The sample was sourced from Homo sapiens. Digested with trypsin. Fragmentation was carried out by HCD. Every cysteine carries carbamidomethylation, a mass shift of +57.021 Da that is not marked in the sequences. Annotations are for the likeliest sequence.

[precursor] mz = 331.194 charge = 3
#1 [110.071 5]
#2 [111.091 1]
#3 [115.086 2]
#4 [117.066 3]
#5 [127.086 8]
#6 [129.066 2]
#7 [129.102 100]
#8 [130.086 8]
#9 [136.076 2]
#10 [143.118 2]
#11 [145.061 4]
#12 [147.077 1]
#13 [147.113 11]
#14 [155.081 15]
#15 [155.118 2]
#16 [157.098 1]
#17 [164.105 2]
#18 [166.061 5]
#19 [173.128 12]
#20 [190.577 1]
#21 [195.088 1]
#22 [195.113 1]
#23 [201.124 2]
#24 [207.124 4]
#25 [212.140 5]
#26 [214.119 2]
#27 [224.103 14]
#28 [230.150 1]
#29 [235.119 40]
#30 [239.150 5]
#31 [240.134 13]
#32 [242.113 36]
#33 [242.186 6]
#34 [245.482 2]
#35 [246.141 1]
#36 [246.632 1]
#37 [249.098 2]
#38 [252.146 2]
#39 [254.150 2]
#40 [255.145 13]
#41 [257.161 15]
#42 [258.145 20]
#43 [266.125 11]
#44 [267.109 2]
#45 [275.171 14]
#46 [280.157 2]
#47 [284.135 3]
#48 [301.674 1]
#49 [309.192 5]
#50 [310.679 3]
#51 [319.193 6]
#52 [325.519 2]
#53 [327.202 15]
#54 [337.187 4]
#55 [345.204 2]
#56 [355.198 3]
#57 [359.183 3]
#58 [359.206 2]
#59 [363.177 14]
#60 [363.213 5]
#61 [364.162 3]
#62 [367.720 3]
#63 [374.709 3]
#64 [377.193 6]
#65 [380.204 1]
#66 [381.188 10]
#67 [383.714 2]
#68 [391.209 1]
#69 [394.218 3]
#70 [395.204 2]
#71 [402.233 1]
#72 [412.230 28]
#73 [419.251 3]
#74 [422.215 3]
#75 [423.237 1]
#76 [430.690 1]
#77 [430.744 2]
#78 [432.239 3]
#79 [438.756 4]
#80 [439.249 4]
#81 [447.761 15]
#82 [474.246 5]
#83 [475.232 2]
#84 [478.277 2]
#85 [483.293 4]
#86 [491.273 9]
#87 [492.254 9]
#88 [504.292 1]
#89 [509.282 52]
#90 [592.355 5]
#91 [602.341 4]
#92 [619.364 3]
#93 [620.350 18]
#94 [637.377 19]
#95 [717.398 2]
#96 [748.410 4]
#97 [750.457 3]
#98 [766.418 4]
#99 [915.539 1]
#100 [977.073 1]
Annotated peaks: {"147.113": "y1", "275.171": "y2", "412.230": "y3", "509.282": "y4", "255.145": "y4++", "637.377": "y5", "319.193": "y5++", "750.457": "y6", "419.251": "y7++", "447.761": "y8++", "155.081": "b2", "242.113": "b3", "355.198": "b4", "483.293": "b5", "717.398": "b7", "359.206": "b7++", "423.237": "b8++", "129.102": "y1-H2O", "130.086": "y1-NH3", "257.161": "y2-H2O", "258.145": "y2-NH3", "394.218": "y3-H2O", "395.204": "y3-NH3", "491.273": "y4-H2O", "492.254": "y4-NH3", "246.632": "y4-NH3++", "620.350": "y5-NH3", "310.679": "y5-NH3++", "438.756": "y8-H2O++", "439.249": "y8-NH3++", "224.103": "b3-H2O", "337.187": "b4-H2O", "127.086": "a2", "214.119": "a3", "327.202": "a4", "325.519": "prec-NH3+++", "117.066": "int. GS-CO", "145.061": "int. GS", "173.128": "int. SI-CO", "201.124": "int. SI", "207.124": "int. PH-CO", "235.119": "int. PH", "242.186": "int. IK", "266.125": "int. HQ", "363.177": "int. PHQ", "363.213": "int. KPH", "110.071": "imm H"}
Peptide call: PGSIKPHQK
Estimated confidence: 99%
Close rivals: nothing close
Molecular formula: C44H74N14O12
Bond coverage: 8 of 8
Protein match: Elongation factor Tu, mitochondrial (TUFM, P49411)
Residues: 346-354
Taxon: Homo sapiens
Precursor neutral mass: 990.560 Da
Stretches of unproven order: none